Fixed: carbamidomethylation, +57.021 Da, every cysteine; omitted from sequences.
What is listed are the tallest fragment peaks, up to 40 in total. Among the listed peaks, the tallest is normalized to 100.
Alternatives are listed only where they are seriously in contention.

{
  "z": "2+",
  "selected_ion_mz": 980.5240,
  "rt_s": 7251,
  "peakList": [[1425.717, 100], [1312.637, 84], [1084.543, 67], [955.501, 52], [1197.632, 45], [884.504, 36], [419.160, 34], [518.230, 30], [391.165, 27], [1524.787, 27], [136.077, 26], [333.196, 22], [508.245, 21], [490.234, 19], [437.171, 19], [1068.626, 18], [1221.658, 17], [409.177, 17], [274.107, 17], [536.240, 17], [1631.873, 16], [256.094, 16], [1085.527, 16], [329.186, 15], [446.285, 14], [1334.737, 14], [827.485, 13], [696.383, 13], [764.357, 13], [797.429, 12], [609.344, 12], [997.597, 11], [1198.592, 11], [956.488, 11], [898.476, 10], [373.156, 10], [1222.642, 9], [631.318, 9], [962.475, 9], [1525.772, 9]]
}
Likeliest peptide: DSNVFTEVAIGPSVLNAAR
Estimated confidence: low, 60%
Runners-up: EMAPLGATRESLRSQWK (very low, 15%)
The evidence is split between these peptides.
Precursor neutral mass: 1959.033 Da
Fragment assignments (first sequence): 827.485 (y(8)), 884.504 (y(9)), 997.597 (y(10)), 1068.626 (y(11))

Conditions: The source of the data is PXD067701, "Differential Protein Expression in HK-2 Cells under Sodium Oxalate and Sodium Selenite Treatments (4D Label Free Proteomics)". Origin (species): Homo sapiens. Conditions of this sample: strain: HK-2; material: cells. The peptides result from digestion with trypsin. The measurements used Q Exactive as the mass spectrometer and HCD for fragmentation.